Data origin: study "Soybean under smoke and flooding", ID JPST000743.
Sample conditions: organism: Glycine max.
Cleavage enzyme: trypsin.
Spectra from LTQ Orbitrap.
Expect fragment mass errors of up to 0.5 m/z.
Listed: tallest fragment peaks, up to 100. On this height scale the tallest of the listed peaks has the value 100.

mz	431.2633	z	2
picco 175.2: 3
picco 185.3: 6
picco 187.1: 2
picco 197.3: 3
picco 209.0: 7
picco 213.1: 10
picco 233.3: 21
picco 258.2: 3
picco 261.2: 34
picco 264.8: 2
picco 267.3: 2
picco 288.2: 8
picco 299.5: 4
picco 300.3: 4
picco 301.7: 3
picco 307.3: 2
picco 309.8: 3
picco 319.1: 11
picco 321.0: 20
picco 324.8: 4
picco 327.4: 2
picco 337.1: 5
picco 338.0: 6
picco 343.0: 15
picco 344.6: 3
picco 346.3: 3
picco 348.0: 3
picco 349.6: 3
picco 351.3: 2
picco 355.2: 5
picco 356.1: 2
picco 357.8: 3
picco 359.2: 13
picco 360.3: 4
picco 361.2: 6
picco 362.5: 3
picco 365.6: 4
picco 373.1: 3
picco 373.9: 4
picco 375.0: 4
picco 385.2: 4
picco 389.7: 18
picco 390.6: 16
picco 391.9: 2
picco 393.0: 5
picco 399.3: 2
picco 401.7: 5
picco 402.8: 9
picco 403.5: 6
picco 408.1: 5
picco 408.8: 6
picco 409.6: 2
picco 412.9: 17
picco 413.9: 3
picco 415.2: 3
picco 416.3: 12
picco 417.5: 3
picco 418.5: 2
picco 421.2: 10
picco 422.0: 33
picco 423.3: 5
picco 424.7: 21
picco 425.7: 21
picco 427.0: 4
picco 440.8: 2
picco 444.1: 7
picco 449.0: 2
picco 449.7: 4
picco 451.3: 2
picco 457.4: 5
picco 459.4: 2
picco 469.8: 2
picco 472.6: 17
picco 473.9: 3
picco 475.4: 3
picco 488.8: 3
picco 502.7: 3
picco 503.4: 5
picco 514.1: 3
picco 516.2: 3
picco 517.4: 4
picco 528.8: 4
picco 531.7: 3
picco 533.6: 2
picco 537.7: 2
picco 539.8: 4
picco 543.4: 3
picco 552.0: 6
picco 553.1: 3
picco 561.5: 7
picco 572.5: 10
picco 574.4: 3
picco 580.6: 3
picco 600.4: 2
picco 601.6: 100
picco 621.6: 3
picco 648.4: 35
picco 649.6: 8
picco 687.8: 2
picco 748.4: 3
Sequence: LFEIALR
P(correct): 0.70
Alternatives: anything else (0.30)
Measured neutral mass: 860.512 Da
Interpreted peaks:
m/z 601.6: y5
m/z 261.2: b2
m/z 422.0: parent-H2O^2
m/z 233.3: a2
m/z 472.6: y4
m/z 359.2: y3
m/z 288.2: y2
m/z 503.4: b4
m/z 360.3: y3+i
m/z 574.4: b5
m/z 175.2: y1